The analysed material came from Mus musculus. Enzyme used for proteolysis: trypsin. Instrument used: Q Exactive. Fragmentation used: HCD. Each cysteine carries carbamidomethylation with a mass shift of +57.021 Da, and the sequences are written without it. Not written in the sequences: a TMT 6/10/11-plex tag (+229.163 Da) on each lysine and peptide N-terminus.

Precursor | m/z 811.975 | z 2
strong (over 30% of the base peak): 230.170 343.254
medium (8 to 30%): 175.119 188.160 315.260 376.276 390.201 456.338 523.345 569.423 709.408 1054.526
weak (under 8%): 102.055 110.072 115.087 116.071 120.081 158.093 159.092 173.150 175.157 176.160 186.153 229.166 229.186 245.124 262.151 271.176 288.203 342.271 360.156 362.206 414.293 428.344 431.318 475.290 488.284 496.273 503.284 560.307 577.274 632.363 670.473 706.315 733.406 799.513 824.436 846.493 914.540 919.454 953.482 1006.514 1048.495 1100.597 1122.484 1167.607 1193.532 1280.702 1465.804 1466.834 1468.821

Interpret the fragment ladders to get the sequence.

The 2+ precursor at m/z 811.975 corresponds to a neutral mass of 1621.935 Da.

Start at 19.018 (water plus a proton) and follow the y series from the C-terminus:
y1 376.276: +357.258 = K(+229.16)
y2 523.345: +147.069 = F
y? 709.408: +186.063 = possibly W, or A + D, or E + G
y? 824.436: +115.028 = D
y? 953.482: +129.046 = E
y? 1054.526: +101.044 = T
y? 1167.607: +113.081 = L/I
y? 1280.702: +113.095 = L/I
What is left from the last y ion to MH+: 342.24 = L/I with the terminal +229.16

b series, N-terminal end first, starting from the mass of a proton (1.007):
b1 343.254: +342.247 = L/I with the terminal +229.16
b2 456.338: +113.084 = L/I
b3 569.423: +113.085 = L/I
b4 670.473: +101.050 = T
b5 799.513: +129.040 = E
b6 914.540: +115.027 = D
b8 1100.597: +186.057 = possibly A + D, or E + G
From: last b ion; to: whole peptide (MH+ - H2O); difference: 504.34 = possibly F + K(+229.16)

The steps fix LLLTED[186.057 Da]FK, where a mass stands for residues that they leave open. Leu and Ile weigh the same, so both are written L.

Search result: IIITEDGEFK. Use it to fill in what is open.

The gap of 186.057 is GE, calculated 186.064.
The whole peptide comes to 1621.933 Da, against 1621.935 measured.

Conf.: very strong, 99%
Peak labels:
102.055 imm E
120.081 imm F
230.170 whole tag
315.260 a1
343.254 b1
376.276 y1
428.344 a2
456.338 b2
523.345 y2
569.423 b3
670.473 b4
709.408 y4
799.513 b5
824.436 y5
914.540 b6
953.482 y6
1054.526 y7
1100.597 b8
1167.607 y8
1280.702 y9